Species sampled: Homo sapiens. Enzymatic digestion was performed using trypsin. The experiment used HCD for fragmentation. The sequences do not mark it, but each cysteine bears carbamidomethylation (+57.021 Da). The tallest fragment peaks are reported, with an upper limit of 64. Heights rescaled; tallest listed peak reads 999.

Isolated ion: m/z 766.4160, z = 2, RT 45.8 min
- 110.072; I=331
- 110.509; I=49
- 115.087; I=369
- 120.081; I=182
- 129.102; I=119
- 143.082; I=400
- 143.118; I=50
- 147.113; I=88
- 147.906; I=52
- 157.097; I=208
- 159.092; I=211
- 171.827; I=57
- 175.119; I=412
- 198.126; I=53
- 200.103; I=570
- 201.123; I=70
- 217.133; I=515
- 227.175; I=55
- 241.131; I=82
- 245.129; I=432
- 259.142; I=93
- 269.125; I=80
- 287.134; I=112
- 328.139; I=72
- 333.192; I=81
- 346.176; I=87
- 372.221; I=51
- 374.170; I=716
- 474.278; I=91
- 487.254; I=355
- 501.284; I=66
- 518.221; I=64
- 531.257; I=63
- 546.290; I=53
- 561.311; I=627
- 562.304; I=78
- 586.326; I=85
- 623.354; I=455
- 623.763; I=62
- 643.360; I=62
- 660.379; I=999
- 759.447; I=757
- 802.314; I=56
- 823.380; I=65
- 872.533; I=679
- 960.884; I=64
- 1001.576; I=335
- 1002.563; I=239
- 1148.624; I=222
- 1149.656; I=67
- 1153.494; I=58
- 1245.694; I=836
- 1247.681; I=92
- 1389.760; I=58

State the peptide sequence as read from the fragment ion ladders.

The precursor m/z of 766.4160 at charge 2+ translates to a neutral mass of 1530.817 Da.

y ions read from the C-terminal end; the starting point is water plus a proton (19.018):
y1 175.119: +156.101 = R
y ion 474.278: +299.159 = a gap, perhaps L/I + W
y ion 561.311: +87.033 = S
y ion 660.379: +99.068 = V
y ion 759.447: +99.068 = V
y ion 872.533: +113.086 = L/I
y ion 1001.576: +129.043 = E
y ion 1245.694: +244.118 = a gap, perhaps F + P, or L/I + M
y ion 1389.760: +144.066 = a gap, perhaps G + S
How far from the last y ion to MH+? 142.06 = a mass that would fit A + A

b ions, from the N-terminus, starting at a proton (1.007):
b ion 143.082: +142.075 = a mass that would fit A + A
b ion 200.103: +57.021 = G
b ion 287.134: +87.031 = S
b ion 531.257: +244.123 = a gap, perhaps F + P, or L/I + M

Combined: <142.075>GS<244.123>ELVVS<299.159>R. These steps give only the mass of each gap. Mass does not tell L from I, so L stands for either.

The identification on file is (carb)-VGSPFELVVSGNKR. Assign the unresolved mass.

(carb)-V weighs 142.074, for the gap of 142.075.
PF weighs 244.121, for the gap of 244.123.
GNK weighs 299.159, for the gap of 299.159.
The whole peptide comes to 1530.815 Da, against 1530.817 measured.

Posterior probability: 0.99
Peak identities:
115.087 → a1
120.081 → imm. F
143.082 → b1
175.119 → y1
200.103 → b2
217.133 → internal PF-28
245.129 → internal PF
259.142 → a3
269.125 → b3-18
287.134 → b3
374.170 → internal PFE
474.278 → y4
487.254 → internal PFEL
501.284 → y9(2+)
531.257 → b5
561.311 → y5
586.326 → internal PFELV
623.354 → y11(2+)
643.360 → y6-17
660.379 → y6
759.447 → y7
872.533 → y8
1001.576 → y9
1245.694 → y11
1389.760 → y13